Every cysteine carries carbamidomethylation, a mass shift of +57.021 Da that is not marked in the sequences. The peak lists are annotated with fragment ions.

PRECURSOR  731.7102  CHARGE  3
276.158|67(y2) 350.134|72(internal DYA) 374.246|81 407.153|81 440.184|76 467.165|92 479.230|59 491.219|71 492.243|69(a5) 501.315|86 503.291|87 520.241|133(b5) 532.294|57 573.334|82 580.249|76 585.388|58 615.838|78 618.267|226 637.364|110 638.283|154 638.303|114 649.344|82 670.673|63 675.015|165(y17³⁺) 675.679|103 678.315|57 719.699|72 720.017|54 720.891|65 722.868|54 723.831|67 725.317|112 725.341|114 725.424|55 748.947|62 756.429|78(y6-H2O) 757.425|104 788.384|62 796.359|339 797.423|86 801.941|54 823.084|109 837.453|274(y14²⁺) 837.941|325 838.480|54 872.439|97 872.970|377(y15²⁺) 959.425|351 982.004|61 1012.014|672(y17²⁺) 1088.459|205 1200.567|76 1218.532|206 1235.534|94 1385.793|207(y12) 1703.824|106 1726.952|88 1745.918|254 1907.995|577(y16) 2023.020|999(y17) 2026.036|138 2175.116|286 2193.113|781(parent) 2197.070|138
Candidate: GLDYACQQGVLTLQKELEK
Posterior probability: 0.90
Mods: only the fixed ones
Theoretical neutral mass: 2192.1147 Da
Intensity explained: 44%
Backbone bonds with an ion: 6 of 18
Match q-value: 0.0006
From protein: Bactericidal permeability-increasing protein (BPI, P17453)

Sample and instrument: Sample organism: Bos taurus. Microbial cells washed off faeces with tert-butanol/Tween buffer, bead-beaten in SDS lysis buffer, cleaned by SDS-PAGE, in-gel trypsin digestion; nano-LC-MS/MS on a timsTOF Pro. Sample details: material: feces; setting: rewilded free-ranging herd, forest and coastal foraging; extract: microbial cell protein, in-gel tryptic digest. Protease for the digest: trypsin. Measured on timsTOF Pro.